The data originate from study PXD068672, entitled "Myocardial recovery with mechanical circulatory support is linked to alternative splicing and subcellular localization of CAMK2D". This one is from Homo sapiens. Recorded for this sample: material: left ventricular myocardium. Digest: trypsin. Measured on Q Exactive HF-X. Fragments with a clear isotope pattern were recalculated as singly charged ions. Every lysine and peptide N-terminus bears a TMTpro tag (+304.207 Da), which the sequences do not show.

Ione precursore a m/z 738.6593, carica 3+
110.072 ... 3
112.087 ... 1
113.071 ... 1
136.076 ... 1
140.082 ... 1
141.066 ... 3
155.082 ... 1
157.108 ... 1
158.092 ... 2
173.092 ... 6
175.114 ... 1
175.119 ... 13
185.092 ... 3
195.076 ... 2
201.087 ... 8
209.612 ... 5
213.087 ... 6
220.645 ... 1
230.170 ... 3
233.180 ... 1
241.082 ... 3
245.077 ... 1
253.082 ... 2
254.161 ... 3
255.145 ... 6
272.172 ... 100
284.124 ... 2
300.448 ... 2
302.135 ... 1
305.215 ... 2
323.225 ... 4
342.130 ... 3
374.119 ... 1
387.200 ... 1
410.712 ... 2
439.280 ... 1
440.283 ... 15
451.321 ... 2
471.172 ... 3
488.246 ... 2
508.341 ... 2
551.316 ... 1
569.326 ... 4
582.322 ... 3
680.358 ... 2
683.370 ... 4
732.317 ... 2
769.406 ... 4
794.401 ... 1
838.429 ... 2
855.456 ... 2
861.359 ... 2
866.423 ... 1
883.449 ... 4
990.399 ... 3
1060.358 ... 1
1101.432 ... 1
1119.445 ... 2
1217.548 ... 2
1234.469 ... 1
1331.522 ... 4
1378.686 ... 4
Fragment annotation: y1+ +R = 175.119; y2+ +P = 272.172; y3+ +D = 387.200; y4+ +T = 488.246; y6+ +ED = 732.317; y7+ +E = 861.359; y8+ +E = 990.399; y9+ +E = 1119.445; y10+ +D = 1234.469; y11+ +P = 1331.522; b4+ = 769.406; b5+ +N = 883.449; y1-H2O+ = 157.108; y1-NH3+ = 158.092; y2-H2O+ = 254.161; y2-NH3+ = 255.145; y9-H2O+ = 1101.432; b5-NH3+ = 866.423; a5+ = 855.456; internal-PD-CO = 185.092; internal-PD = 213.087; internal-DE = 245.077; internal-PDE = 342.130; internal-DEE = 374.119; internal-PDEE = 471.172; Imm-R-NH3 = 112.087; Imm-Y = 136.076; whole tag = 305.215
Suggested sequence: AETYNPDEEEEDTDPR
Estimated confidence: very high, 99%
Molecular formula: C85[13C]7H137N21[15N]2O40
Calculated mass: 2212.9569 Da
Mass error: -0.4 ppm
Intensity explained: 64%
Bonds covered: 11 of 15
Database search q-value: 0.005
Source protein: cAMP-dependent protein kinase type II-alpha regulatory subunit (PRKAR2A, P13861)
Measured neutral mass: 2212.956 Da